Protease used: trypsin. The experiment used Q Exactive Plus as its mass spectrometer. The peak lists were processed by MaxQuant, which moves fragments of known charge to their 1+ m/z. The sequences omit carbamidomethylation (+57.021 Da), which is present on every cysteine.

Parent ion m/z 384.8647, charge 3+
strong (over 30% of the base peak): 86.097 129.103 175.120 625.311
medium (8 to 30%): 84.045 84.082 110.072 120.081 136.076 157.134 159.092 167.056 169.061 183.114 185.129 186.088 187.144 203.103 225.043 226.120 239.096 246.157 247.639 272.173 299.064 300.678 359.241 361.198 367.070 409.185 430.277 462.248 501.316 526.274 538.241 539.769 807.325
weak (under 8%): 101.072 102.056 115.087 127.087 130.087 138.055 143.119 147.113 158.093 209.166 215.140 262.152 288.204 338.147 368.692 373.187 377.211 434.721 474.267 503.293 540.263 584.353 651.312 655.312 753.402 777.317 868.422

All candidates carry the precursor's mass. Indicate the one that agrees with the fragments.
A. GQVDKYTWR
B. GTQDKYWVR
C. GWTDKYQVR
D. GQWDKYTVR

A, namely GQVDKYTWR.

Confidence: very strong
Peak assignments:
84.05,imm(Q-NH3)
84.08,imm(K-NH3)
101.07,imm(Q)
136.08,imm(Y)
158.09,a2
159.09,imm(W)
169.06,b2-NH3
175.12,y1
186.09,b2
361.20,y2
368.69,y5-NH3 2+
377.21,y5 2+
434.72,y6 2+
462.25,y3
539.77,y8-NH3 2+
625.31,y4
753.40,y5